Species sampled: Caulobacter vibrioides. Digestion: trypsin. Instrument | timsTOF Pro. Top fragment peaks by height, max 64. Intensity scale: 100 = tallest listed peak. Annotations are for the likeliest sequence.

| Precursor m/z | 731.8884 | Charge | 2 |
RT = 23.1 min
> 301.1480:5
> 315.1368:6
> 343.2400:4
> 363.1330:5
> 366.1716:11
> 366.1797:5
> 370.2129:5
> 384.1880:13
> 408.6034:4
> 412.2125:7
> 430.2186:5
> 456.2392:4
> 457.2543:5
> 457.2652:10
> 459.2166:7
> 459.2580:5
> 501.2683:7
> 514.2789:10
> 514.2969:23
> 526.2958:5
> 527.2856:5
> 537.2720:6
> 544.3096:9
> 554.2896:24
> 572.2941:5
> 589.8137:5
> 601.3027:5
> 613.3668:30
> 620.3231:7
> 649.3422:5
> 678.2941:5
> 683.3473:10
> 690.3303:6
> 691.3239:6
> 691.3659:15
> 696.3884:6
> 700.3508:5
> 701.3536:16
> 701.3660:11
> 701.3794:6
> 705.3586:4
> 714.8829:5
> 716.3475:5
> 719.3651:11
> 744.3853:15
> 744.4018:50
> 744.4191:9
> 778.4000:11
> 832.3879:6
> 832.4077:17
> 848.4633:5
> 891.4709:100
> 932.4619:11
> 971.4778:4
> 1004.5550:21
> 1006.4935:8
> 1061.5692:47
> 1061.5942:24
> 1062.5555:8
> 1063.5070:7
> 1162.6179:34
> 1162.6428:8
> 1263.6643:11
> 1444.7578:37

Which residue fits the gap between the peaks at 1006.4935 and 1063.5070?
The distance between the peaks is 57.0135, which fits the residue mass of glycine (G), 57.0215.

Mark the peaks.
b4 at 301.1480 | b5-H2O at 384.1880 | y5 at 457.2652 | b6 at 459.2166 | y6 at 514.2969 | b7-H2O at 554.2896 | b7 at 572.2941 | y7 at 613.3668 | b8-H2O at 701.3660 | b8 at 719.3651 | y8 at 744.4018 | b9-H2O at 832.4077 | y9 at 891.4709 | y10 at 1004.5550 | b11 at 1006.4935 | y11 at 1061.5692 | b12 at 1063.5070 | y12 at 1162.6179 | y13 at 1263.6643

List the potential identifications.
AAGTTGLFMVGGGVPK [99%]

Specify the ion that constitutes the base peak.
m/z 891.4709: y9, the last 9 residues (FMVGGGVPK), charge 1+.